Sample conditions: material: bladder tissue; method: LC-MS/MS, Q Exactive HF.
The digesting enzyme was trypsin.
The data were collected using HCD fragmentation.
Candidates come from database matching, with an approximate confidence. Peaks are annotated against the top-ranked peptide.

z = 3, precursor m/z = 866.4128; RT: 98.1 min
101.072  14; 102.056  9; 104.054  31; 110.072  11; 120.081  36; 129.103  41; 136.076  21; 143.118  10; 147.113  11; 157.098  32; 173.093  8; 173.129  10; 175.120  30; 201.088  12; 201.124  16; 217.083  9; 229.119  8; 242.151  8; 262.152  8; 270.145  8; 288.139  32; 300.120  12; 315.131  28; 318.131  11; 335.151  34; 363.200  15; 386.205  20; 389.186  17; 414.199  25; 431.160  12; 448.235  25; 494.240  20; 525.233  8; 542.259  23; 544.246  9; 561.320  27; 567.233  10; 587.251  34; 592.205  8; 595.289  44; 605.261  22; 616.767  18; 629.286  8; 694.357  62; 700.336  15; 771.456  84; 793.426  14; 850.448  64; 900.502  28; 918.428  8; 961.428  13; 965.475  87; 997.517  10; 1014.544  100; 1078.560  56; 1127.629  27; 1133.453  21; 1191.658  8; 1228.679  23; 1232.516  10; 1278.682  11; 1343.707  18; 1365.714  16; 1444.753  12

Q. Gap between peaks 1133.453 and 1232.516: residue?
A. The distance between the peaks is 99.063, which fits the residue mass of valine (V), 99.068.

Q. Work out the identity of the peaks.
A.
- 175.120: y1 +R
- 262.152: y2 +S
- 363.200: y3 +T
- 494.240: y4 +M
- 595.289: y5 +T
- 694.357: y6 +V
- 793.426: y7 +V
- 850.448: y8 +G
- 965.475: y9 +D
- 1078.560: y10 +L
- 1278.682: y12 +SL
- 1365.714: y13 +S
- 201.088: b2 +AE
- 315.131: b3 +N
- 414.199: b4 +V
- 542.259: b5 +Q
- 629.286: b6 +S
- 1133.453: b10
- 1232.516: b11 +V
- 525.233: b5-NH3
- 173.093: a2
- 386.205: a4
- 129.103: int GV-CO
- 157.098: int GV
- 173.129: int SL-CO
- 201.124: int SL
- 217.083: int DT
- 229.119: int LD
- 101.072: imm. Q
- 102.056: imm. E
- 104.054: imm. M

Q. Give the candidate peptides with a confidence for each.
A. {"AENVQSC(cam)DTQVSSLLDGVVTMTSR": "firm, 99%"}